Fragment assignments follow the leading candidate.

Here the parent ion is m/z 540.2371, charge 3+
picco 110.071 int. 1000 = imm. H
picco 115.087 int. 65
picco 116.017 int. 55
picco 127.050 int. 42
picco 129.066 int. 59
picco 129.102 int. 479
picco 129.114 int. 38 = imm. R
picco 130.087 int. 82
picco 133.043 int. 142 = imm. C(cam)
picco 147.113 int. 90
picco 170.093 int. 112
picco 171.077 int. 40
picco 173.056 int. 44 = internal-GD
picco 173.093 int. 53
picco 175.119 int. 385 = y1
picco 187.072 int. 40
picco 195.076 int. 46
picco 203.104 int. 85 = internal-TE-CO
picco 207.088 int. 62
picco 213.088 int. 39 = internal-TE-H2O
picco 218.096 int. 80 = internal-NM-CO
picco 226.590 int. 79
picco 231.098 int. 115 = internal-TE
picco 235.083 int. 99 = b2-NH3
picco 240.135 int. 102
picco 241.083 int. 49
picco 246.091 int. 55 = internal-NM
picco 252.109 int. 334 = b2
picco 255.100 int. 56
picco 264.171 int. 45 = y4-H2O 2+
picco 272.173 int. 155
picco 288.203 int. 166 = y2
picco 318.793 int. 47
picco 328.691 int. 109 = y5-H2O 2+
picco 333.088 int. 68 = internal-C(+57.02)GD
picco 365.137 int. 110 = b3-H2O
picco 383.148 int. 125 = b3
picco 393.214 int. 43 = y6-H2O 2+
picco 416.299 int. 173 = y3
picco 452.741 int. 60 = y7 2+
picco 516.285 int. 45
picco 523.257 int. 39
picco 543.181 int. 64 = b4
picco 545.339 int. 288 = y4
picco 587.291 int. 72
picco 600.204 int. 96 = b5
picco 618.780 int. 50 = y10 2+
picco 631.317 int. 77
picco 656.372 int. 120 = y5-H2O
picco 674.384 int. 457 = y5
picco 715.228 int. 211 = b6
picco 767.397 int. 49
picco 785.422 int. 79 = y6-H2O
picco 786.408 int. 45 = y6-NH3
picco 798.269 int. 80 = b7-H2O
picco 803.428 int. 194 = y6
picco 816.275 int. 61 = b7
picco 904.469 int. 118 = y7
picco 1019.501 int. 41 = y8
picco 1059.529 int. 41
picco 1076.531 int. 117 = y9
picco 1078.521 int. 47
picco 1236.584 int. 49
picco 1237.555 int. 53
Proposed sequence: HNMC(+57.02)GDTEEEKIR
ID confidence: high, 99%
Competing matches: -
Modifications: carbamidomethylation on C4
Chemical formula: C63H103N21O25S2
Monoisotopic mass: 1617.6875 Da
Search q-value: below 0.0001
Source protein: Glutathione S-transferase (GSTM3, G1SXQ0)
Location: 142-154
Species: Oryctolagus cuniculus
Order not fixed by the main ion series: H1-N2

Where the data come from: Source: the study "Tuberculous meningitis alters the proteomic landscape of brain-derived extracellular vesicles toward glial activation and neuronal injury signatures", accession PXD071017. The analysed material came from Oryctolagus cuniculus. Recorded for this sample: material: brain-derived extracellular vesicles. Protease: trypsin. Run on Orbitrap Exploris 240.